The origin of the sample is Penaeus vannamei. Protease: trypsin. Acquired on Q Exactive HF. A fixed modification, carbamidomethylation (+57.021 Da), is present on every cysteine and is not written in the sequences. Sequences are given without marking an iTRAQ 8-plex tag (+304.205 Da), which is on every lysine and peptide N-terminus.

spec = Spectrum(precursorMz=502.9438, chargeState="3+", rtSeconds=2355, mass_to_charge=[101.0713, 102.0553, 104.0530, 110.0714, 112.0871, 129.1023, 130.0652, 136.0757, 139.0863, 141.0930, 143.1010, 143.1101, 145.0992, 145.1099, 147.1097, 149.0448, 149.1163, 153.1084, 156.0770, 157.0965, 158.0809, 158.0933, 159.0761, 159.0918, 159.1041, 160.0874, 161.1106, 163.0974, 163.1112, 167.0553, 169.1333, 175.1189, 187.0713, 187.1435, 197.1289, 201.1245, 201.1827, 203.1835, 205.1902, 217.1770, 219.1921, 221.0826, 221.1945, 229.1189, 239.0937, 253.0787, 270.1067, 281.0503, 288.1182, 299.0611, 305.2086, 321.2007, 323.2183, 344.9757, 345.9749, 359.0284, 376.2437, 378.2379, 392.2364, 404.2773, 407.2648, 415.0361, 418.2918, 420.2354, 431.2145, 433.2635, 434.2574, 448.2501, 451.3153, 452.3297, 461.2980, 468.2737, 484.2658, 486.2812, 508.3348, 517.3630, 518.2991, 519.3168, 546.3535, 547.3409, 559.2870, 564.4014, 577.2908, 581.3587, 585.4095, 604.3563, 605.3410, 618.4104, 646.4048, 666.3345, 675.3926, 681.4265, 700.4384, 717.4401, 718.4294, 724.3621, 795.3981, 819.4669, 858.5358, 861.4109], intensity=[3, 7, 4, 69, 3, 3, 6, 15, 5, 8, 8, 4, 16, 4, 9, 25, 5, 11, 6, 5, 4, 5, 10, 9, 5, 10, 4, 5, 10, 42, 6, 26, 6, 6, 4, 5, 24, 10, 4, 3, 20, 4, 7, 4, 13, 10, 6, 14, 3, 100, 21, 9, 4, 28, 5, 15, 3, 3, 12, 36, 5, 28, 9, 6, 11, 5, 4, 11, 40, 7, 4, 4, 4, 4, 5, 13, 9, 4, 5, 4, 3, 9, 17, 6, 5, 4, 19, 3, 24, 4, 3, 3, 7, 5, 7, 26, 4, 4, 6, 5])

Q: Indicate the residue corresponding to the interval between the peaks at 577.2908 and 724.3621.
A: The gap amounts to 147.0713; the matching residue is phenylalanine (F) at residue mass 147.0684.

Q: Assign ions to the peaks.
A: 175.1189 [y(1)]; 448.2501 [y(4)]; 577.2908 [y(5)]; 724.3621 [y(6)]; 861.4109 [y(7)]; 431.2145 [y(7)++]; 404.2773 [b(1)]; 517.3630 [b(2)]; 646.4048 [b(3)]; 392.2364 [b(4)++]; 158.0933 [y(1)-NH3]; 559.2870 [y(5)-H2O]; 618.4104 [a(3)]; 102.0553 [imm(E)]; 110.0714 [imm(H)]; 112.0871 [imm(R-NH3)]

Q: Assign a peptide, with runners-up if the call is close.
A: VLEHFETATR, probability 99%

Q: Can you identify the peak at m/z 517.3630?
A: At m/z 517.3630: b(2), corresponding to the first 2 residues (VL), charge 1+.

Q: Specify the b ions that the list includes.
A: b1, b2, b3 and b4.

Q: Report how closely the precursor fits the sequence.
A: The calculated m/z is 502.9454, so the error is -3.3 ppm.

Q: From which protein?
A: Hemocyanin subunit L2 (C7M84_018733, A0A423SGU8), residues 31 to 40; the same sequence is also encoded elsewhere (other genes: 28).